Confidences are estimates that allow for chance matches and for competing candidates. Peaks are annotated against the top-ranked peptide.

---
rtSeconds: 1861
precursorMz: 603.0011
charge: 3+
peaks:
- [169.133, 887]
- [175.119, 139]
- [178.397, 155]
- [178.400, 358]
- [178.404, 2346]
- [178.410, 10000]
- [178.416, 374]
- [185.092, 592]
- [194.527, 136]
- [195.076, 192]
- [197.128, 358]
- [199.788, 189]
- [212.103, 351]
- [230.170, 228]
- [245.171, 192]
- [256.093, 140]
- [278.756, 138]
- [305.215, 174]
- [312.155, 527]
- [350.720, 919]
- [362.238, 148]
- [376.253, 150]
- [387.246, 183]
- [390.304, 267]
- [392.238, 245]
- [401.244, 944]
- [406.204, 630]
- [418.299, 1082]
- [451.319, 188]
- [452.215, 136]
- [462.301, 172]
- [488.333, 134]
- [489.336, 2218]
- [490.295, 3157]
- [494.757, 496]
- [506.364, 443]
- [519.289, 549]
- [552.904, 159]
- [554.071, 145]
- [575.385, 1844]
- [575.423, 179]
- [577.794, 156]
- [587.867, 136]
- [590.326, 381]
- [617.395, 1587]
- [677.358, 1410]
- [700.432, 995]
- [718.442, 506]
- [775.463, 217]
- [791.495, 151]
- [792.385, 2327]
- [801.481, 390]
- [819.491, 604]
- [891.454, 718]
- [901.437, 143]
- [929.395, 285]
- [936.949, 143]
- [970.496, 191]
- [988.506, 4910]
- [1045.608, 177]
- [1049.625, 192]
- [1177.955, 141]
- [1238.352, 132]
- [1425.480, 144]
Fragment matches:
169.133,int(PV-CO)
175.119,y1
197.128,int(PV)
305.215,tag ion
312.155,int(PVD)
390.304,a1
406.204,y4
418.299,b1
489.336,b2
494.757,y10++
519.289,y5
590.326,y6
617.395,b3
677.358,y7
700.432,b4-H2O
718.442,b4
791.495,a5
792.385,y8
801.481,b5-H2O
819.491,b5
891.454,y9
970.496,y10-H2O
988.506,y10
Suggested sequence: [TMTpro]-LAQTTPVDSALGSSR (secure)
Mods: a TMTpro tag on the N-terminus; Precursor error: +0.4 ppm; Intensity explained: 45%; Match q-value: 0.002; Protein match: DNA-binding protein RFX7 (RFX7, Q2KHR2); Residues: 984-998

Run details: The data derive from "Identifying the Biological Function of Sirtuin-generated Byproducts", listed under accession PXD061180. The sample analysed here came from Homo sapiens. Conditions of this sample: strain: HCT116; material: cell lysate; extract: soluble fraction after 48-58 °C heat gradient; multiplexed treatments: water control, O-acetyl-ADP-ribose, ADP-ribose, nicotinamide, NAD, AMP (1 mM each). The digestion used trypsin. Recorded with HCD fragmentation (instrument: Orbitrap Fusion Lumos).